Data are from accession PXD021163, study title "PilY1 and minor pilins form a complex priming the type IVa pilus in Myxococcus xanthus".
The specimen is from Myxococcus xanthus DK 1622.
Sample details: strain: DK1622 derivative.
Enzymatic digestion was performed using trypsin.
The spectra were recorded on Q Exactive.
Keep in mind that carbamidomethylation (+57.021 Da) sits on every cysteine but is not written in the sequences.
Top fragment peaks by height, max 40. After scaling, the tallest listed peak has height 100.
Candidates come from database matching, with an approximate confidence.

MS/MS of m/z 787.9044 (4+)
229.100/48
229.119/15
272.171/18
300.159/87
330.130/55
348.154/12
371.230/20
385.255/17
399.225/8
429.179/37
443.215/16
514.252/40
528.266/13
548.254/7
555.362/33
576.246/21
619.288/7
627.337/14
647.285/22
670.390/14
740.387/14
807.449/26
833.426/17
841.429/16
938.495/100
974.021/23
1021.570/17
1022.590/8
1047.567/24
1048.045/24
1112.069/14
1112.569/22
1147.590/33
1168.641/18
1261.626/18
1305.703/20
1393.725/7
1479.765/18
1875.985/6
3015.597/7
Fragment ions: y2 272.17, y3 385.26, y5 555.36, y6 670.39, y7 807.45, y9 1021.57, y10 1168.64, y11 1305.70, y13 1479.77, y13²⁺ 740.39, y14²⁺ 833.43, y16 1875.99, y16²⁺ 938.50, y17²⁺ 974.02, y18²⁺ 1047.57, y19²⁺ 1112.07, y20²⁺ 1147.59, y22²⁺ 1261.63, y22³⁺ 841.43, b3 300.16, b4 399.23, b5 514.25, b6 627.34, a4 371.23, int PM 229.10, int LD 229.12, int DVD 330.13, int AEF 348.15, int PMAE 429.18, int LDVD 443.22, int PMAEF 576.25, int PMAEFA 647.29, y19²⁺ iso1 1112.57
Likeliest peptide: ALDVDLPMAEFAPLWSSHFTLHDAVLPR
Confidence: confident
Modified residues: none
Monoisotopic mass: 3147.5852 Da
Explained intensity: 92%
From protein: HAD-superfamily hydrolase, subfamily IA, variant 3 (MXAN_0877, Q1DDY5)
Organism: Myxococcus xanthus
Measured neutral mass: 3147.588 Da